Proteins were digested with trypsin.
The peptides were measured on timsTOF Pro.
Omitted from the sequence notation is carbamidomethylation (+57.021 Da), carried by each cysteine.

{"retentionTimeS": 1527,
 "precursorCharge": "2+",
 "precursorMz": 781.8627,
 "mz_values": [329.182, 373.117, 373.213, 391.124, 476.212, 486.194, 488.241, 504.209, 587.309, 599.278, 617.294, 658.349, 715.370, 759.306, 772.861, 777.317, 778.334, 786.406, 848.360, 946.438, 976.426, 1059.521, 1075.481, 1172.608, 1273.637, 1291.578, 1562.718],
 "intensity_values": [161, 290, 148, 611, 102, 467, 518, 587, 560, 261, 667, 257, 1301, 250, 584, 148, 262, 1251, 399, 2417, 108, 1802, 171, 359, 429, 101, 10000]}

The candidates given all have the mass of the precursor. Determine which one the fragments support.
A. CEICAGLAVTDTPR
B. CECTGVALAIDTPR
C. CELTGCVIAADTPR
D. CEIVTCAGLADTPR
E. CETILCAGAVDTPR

E fits best. The matched b and y ions number 5 for A, 5 for B, 7 for C, 5 for D and 18 for E.

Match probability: 0.99
Annotation: b_3-H2O (373.117), y_3 (373.213), b_3 (391.124), a_4 (476.212), b_4-H2O (486.194), y_4 (488.241), b_4 (504.209), y_5 (587.309), b_5-H2O (599.278), b_5 (617.294), y_6 (658.349), y_7 (715.370), b_6-H2O (759.306), p-H2O^2 (772.861), b_6 (777.317), y_8 (786.406), b_7 (848.360), y_9 (946.438), b_9 (976.426), y_10 (1059.521), b_10 (1075.481), y_11 (1172.608), y_12 (1273.637), b_12 (1291.578), p (1562.718)